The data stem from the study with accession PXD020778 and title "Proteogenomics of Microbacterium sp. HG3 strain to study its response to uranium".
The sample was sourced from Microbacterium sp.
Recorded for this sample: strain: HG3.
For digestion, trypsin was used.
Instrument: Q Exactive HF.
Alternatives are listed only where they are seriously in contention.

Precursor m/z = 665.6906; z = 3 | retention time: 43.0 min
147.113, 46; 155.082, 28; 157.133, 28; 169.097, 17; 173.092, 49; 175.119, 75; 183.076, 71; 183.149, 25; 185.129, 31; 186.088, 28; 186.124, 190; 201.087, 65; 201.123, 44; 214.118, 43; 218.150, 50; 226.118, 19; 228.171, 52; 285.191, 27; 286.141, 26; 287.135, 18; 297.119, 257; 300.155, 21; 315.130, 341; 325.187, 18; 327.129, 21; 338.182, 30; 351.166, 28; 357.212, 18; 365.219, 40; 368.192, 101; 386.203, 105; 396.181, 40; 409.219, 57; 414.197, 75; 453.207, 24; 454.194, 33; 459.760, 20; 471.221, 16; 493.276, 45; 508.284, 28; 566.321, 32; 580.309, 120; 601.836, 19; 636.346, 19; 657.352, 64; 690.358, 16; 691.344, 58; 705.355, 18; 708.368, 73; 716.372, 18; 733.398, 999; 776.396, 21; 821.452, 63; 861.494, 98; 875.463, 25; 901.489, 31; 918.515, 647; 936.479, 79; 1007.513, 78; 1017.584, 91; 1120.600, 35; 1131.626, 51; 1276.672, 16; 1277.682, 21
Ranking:
1. VKESM[Oxidation]KGVLADIQSGAFAK (confidence 0.99)
Formula: C87H147N23O28S
Calculated mass: 1994.0507 Da
Error: -0.3 ppm
Backbone bonds with an ion: 13 of 18
Residues whose order the peaks leave open: V1-K2, S4-G7, G15-A16
Interpreted peaks:
  147.113 y(1)
  218.150 y(2)
  365.219 y(3)
  493.276 y(5)
  580.309 y(6)
  708.368 y(7)
  821.452 y(8)
  936.479 y(9)
  1007.513 y(10)
  1120.600 y(11)
  228.171 b(2)
  357.212 b(3)
  776.396 b(7)
  875.463 b(8)
  201.123 y(2)-17
  690.358 y(7)-18
  691.344 y(7)-17
  287.135 b(5)-18^2+